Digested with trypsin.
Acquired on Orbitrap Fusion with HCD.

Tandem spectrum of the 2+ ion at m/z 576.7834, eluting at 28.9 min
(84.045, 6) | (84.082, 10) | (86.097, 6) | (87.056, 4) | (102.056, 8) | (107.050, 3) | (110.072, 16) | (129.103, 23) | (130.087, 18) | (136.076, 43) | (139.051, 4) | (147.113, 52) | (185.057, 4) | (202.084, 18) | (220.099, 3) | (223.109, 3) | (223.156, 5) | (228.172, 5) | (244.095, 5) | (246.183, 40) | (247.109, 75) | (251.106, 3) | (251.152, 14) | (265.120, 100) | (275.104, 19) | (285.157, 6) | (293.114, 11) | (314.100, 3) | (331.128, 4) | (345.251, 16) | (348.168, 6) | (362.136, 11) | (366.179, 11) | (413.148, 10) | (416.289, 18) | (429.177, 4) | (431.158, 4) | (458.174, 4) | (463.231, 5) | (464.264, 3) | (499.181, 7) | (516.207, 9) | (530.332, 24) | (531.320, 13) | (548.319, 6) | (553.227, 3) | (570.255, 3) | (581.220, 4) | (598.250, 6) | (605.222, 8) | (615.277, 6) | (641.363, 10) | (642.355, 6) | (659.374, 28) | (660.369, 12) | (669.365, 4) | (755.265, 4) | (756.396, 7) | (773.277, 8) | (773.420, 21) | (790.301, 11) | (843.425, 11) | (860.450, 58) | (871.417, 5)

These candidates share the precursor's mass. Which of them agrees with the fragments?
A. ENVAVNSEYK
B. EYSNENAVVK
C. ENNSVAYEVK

Best fit: B

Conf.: 99%
Explained peaks:
- immonium E-H2O, 84.045
- immonium K-NH3, 84.082
- immonium N, 87.056
- a1, 102.056
- y1-H2O, 129.103
- y1-NH3, 130.087
- immonium Y, 136.076
- y1, 147.113
- int SN, 202.084
- y2-H2O, 228.172
- int NE, 244.095
- y2, 246.183
- a2, 265.120
- b2-H2O, 275.104
- int NAV, 285.157
- b2, 293.114
- int SNE, 331.128
- y3, 345.251
- b3-H2O, 362.136
- y4, 416.289
- int NENA, 429.177
- y5, 530.332
- b5-H2O, 605.222
- y6-H2O, 641.363
- y6, 659.374
- y7-NH3, 756.396
- y7, 773.420
- b7-H2O, 790.301
- y8-NH3, 843.425
- y8, 860.450